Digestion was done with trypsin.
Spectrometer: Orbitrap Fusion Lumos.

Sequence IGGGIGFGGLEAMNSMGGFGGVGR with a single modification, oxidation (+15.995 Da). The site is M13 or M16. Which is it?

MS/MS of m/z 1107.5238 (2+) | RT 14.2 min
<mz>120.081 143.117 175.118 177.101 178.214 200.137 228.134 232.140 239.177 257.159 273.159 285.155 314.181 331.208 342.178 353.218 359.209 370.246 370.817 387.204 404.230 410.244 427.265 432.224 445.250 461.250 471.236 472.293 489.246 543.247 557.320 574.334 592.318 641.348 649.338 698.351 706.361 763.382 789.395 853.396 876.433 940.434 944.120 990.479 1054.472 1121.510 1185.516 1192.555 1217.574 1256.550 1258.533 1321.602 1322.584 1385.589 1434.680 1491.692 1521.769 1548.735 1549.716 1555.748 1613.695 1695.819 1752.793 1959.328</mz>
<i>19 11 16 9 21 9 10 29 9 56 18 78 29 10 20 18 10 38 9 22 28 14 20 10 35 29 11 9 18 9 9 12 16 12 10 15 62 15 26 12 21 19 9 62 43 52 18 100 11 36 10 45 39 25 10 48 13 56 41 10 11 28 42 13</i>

y9 at 853.396, y10 at 940.434 and y11 at 1054.472: consistent with M16, not with M13. The position is M16, as in IGGGIGFGGLEAMNSM[Oxidation]GGFGGVGR.

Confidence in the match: confident, 99%
Fragment ions: 120.08 imm. F | 143.12 a2 | 175.12 y1 | 200.14 a3 | 228.13 b3 | 232.14 y2 | 257.16 a4 | 285.16 b4 | 314.18 y3-NH3 | 331.21 y3 | 445.25 y5 | 592.32 y6 | 649.34 y7 | 706.36 y8 | 789.40 y9-CH4SO | 853.40 y9 | 876.43 y10-CH4SO | 940.43 y10 | 1054.47 y11 | 1121.51 y12-CH4SO | 1185.52 y12 | 1192.56 y13-CH4SO | 1256.55 y13 | 1385.59 y14 | 1434.68 y15-CH4SO | 1491.69 y16-CH4SO